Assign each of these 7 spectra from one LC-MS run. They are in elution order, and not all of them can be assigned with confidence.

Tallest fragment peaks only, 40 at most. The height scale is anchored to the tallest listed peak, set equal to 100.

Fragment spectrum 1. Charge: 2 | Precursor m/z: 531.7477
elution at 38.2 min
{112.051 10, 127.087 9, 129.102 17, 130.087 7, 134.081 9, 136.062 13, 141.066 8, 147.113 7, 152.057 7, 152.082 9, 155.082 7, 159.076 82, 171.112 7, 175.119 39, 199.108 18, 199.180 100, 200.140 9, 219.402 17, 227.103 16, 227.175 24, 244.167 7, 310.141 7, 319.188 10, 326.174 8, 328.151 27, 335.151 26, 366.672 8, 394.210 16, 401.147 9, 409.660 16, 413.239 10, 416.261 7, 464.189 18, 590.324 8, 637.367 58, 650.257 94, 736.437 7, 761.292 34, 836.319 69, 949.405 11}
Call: LLE(cam)GEEC(cam)R
Probability correct: 0.75
Ion assignments: a2 = 199.18 | y5 = 650.26 | y6 = 836.32 | y1 = 175.12 | y2 = 335.15 | b2 = 227.18 | y3 = 464.19 | y6-H2O++ = 409.66 | y7 = 949.41 | b3 = 413.24

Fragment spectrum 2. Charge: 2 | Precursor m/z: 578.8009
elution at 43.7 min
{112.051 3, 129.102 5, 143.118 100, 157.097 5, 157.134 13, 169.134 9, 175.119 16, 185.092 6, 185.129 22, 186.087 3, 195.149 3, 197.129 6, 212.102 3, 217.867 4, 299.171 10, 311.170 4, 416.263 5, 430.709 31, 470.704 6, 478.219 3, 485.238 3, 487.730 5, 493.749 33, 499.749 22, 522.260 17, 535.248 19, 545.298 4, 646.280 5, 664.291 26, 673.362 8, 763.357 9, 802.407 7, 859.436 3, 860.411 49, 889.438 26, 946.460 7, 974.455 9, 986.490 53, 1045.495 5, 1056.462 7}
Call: none found

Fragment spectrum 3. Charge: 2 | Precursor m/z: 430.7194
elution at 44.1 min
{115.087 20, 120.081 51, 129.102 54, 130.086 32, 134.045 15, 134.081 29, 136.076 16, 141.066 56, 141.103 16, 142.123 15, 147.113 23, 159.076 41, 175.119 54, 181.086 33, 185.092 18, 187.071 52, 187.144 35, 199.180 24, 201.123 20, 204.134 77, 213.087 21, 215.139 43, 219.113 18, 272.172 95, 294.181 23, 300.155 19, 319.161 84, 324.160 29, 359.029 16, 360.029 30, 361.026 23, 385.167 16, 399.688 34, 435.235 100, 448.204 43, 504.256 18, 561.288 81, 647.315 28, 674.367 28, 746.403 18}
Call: ADILED(cam)K
Probability correct: 0.75
Ion assignments: y2 = 319.16 | y4 = 561.29 | y1-H2O = 129.10 | b2 = 187.07 | y3 = 448.20 | a2 = 159.08 | y1-NH3 = 130.09 | y5 = 674.37 | y1 = 147.11 | b3 = 300.16

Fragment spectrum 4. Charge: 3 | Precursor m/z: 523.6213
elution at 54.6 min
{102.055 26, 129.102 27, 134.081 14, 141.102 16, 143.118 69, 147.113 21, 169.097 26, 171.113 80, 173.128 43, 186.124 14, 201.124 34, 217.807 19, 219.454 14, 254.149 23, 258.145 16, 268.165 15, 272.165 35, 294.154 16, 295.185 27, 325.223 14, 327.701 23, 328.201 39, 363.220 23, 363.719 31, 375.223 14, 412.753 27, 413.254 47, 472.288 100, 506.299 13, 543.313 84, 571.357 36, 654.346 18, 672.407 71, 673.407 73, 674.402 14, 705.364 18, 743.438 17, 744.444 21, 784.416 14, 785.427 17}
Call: (cam)-KVIEEQLEPAVEK
Probability correct: 0.30
Alternative assignments: K(cam)VIEEQLEPAVEK (confidence 0.05)
The peaks do not settle the modification site.
Ion assignments for the leading candidate: y5 = 543.31 | y5++ = 272.17 | y1-H2O = 129.10 | immonium E = 102.06 | y1 = 147.11 | y6-H2O = 654.35 | y7 = 785.43 | y2-H2O = 258.15 | b2-NH3 = 268.17 | b6 = 784.42 | y3 = 375.22 | b1 = 186.12

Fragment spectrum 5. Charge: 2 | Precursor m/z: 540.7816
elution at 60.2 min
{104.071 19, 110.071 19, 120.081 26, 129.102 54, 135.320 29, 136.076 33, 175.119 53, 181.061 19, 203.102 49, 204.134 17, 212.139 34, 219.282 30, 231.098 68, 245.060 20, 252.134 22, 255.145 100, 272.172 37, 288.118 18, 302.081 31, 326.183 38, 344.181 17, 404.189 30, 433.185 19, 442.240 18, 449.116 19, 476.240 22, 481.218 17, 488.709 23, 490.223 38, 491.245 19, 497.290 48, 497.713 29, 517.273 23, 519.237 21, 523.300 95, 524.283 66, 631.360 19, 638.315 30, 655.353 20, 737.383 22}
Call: TEIVFTGE(cam)K
Probability correct: 0.70
Ion assignments: b2 = 231.10 | y1-H2O = 129.10 | a2 = 203.10 | y5 = 638.32 | immonium F = 120.08 | y6 = 737.38 | y4 = 491.25 | b3 = 344.18

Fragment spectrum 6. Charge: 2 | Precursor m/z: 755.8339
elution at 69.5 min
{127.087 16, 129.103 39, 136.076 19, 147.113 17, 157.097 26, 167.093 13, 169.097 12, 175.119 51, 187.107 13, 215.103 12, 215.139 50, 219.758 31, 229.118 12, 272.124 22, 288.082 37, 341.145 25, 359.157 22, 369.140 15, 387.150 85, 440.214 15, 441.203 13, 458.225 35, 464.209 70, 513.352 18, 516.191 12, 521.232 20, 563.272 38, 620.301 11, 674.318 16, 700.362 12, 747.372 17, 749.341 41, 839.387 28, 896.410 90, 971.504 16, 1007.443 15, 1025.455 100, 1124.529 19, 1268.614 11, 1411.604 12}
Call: VGDDVEFE(cam)VSSDR
Probability correct: 0.45
Alternative assignments: VGDDVEFEVSSD(cam)R (confidence 0.25)
The peaks do not settle the modification site.
Ion assignments for the leading candidate: y8 = 1025.46 | y7 = 896.41 | b4 = 387.15 | y4 = 464.21 | y1 = 175.12 | y6 = 749.34 | a2 = 129.10 | y5 = 563.27 | GDD internal = 288.08 | b2 = 157.10 | b3 = 272.12 | a4 = 359.16 | y9 = 1124.53 | b4-H2O = 369.14 | y8-H2O = 1007.44 | VS internal = 187.11 | y12 = 1411.60 | VS-H2O internal = 169.10 | DV internal = 215.10 | VE internal = 229.12

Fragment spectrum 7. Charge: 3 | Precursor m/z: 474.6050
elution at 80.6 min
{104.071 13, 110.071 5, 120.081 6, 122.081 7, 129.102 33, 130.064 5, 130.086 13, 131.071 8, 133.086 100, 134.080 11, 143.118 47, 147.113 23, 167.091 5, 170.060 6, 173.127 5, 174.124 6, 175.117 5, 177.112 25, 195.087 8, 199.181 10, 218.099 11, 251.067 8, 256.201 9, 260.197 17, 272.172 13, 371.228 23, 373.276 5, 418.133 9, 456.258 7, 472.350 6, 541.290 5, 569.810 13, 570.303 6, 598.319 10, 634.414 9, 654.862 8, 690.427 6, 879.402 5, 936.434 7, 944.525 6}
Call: LLGH(cam)EVEDVIIK
Probability correct: 0.60
Alternative assignments: LLGHEVE(cam)DVIIK (confidence 0.05)
The peaks do not settle the modification site.
Ion assignments for the leading candidate: y1-H2O = 129.10 | y1 = 147.11 | y2 = 260.20 | y1-NH3 = 130.09 | y9++ = 569.81 | y10++ = 598.32 | a2 = 199.18 | a3 = 256.20 | y11++ = 654.86 | y4 = 472.35 | y8 = 944.53 | immonium H = 110.07

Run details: The biological material was derived from Homo sapiens. The sample: material: CD4+ T helper cells (TH0 culture); treatment: UV crosslinking; extract: oligo-dT RNA interactome capture eluate, RNase treated. The protease here was trypsin. Measured on Q Exactive HF (HCD).